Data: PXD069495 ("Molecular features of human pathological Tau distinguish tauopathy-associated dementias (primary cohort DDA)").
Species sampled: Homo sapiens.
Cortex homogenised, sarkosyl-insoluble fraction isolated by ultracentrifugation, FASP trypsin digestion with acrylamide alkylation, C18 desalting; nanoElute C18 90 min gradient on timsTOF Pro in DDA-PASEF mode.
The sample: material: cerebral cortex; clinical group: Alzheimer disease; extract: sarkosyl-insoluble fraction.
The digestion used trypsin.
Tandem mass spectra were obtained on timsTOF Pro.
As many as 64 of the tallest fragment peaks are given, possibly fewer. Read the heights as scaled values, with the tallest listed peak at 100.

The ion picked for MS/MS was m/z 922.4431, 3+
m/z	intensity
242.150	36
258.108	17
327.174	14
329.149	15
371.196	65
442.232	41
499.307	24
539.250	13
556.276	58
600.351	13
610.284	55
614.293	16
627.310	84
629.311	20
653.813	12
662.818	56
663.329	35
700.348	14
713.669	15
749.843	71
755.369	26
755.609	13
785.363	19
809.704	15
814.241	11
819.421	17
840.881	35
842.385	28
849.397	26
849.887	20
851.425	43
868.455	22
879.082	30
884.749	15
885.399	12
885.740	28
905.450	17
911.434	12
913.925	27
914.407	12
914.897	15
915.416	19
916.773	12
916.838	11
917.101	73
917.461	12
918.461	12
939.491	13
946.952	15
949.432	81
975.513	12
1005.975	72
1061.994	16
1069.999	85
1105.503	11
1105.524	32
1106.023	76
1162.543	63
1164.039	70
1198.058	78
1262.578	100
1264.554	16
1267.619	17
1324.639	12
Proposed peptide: LQEANAQLAEQAC[Propionamide]PHDVEM[Oxidation]TPVQR (confidence 99%)
Modifications: propionamide on C13 and oxidation on M19
Calculated monoisotopic mass: 2764.2909 Da
Precursor error: +6.0 ppm
Bond coverage: 16 of 23
Protein: Lethal(2) giant larvae protein homolog 1 (LLGL1, Q15334)
Residues whose order the peaks leave open: H15-M19, P21-R24
Fragment assignments:
| m/z | ion |
|---|---|
| 242.150 | b2 |
| 258.108 | internal QE |
| 329.149 | internal QEA |
| 371.196 | b3 |
| 442.232 | b4 |
| 499.307 | y4 |
| 539.250 | b5-17 |
| 556.276 | b5 |
| 600.351 | y5 |
| 610.284 | b6-17 |
| 614.293 | y10^2 |
| 627.310 | b6 |
| 653.813 | y11-18^2 |
| 662.818 | y11^2 |
| 749.843 | y12^2 |
| 755.369 | b7 |
| 785.363 | y13^2 |
| 840.881 | y14-17^2 |
| 849.397 | y14^2 |
| 851.425 | b8-17 |
| 868.455 | b8 |
| 884.749 | y23^3 |
| 913.925 | y15^2 |
| 916.773 | p-17^3 |
| 939.491 | b9 |
| 949.432 | y16^2 |
| 1005.975 | y17^2 |
| 1069.999 | y18^2 |
| 1105.524 | y19^2 |
| 1106.023 | y19^2+i |
| 1162.543 | y20^2 |
| 1198.058 | y21^2 |
| 1262.578 | y22^2 |
| 1267.619 | b12 |
| 1324.639 | y11 |